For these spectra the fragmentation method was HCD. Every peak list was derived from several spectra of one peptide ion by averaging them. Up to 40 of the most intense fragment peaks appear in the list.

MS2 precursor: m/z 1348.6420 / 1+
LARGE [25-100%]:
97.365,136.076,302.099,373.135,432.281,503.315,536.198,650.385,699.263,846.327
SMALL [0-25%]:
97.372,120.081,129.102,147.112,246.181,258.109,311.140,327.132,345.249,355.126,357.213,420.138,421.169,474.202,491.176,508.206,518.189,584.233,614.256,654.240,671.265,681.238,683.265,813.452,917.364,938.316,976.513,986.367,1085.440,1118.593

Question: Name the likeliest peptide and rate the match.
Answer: DDAAYYFASVVK
ID confidence: 0.99
Also possible: nothing close

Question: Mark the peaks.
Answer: 120.081 is F immonium | 129.102 is y(1)-18 | 136.076 is Y immonium | 147.112 is y(1) | 246.181 is y(2) | 258.109 is int(DAA) | 302.099 is b(3) | 311.140 is int(YF) | 327.132 is int(YY) | 345.249 is y(3) | 357.213 is int(ASVV) | 373.135 is b(4) | 421.169 is int(DAAY) | 432.281 is y(4) | 474.202 is int(YYF) | 503.315 is y(5) | 508.206 is a(5) | 536.198 is b(5) | 650.385 is y(6) | 671.265 is a(6) | 699.263 is b(6) | 813.452 is y(7) | 846.327 is b(7) | 917.364 is b(8) | 976.513 is y(8) | 1085.440 is b(10)-18 | 1118.593 is y(10)

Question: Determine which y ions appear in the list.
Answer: y1, y2, y3, y4, y5, y6, y7, y8 and y10.